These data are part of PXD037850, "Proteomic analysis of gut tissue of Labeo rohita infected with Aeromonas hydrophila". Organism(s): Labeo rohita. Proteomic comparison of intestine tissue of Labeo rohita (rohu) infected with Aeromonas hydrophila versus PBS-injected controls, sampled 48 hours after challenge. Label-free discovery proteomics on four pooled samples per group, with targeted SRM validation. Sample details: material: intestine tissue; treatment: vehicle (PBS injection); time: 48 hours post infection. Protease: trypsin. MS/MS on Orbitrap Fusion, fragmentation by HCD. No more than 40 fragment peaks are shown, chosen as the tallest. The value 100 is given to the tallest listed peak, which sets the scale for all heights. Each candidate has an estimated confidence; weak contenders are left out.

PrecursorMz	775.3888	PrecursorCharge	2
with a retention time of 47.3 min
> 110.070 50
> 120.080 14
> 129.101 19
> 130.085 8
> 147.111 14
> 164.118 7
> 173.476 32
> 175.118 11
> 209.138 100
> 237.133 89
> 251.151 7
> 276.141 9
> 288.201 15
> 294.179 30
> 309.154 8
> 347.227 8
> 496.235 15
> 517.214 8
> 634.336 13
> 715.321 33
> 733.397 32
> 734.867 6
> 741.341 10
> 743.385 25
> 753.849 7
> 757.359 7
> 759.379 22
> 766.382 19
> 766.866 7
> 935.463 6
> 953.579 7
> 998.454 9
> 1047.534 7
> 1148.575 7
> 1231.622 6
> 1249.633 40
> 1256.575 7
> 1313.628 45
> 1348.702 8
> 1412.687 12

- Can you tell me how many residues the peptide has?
  Number of residues: 13.

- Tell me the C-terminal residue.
  K = lysine.

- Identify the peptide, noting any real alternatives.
  HVTTLNM[Oxidation]QLSDFK
Estimated probability: 0.99
Other candidates: none

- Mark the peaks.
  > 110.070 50 immonium H
> 120.080 14 immonium F
> 129.101 19 y1-H2O
> 130.085 8 y1-NH3
> 147.111 14 y1
> 164.118 7 ?
> 173.476 32 ?
> 175.118 11 ?
> 209.138 100 a2
> 237.133 89 b2
> 251.151 7 ?
> 276.141 9 ?
> 288.201 15 ?
> 294.179 30 y2
> 309.154 8 ?
> 347.227 8 ?
> 496.235 15 y4
> 517.214 8 ?
> 634.336 13 ?
> 715.321 33 ?
> 733.397 32 ?
> 734.867 6 ?
> 741.341 10 ?
> 743.385 25 precursor-CH4SO²⁺
> 753.849 7 ?
> 757.359 7 ?
> 759.379 22 ?
> 766.382 19 precursor-H2O²⁺
> 766.866 7 precursor-NH3²⁺
> 935.463 6 ?
> 953.579 7 ?
> 998.454 9 y8
> 1047.534 7 y9-CH4SO
> 1148.575 7 ?
> 1231.622 6 ?
> 1249.633 40 y11-CH4SO
> 1256.575 7 b11
> 1313.628 45 y11
> 1348.702 8 y12-CH4SO
> 1412.687 12 y12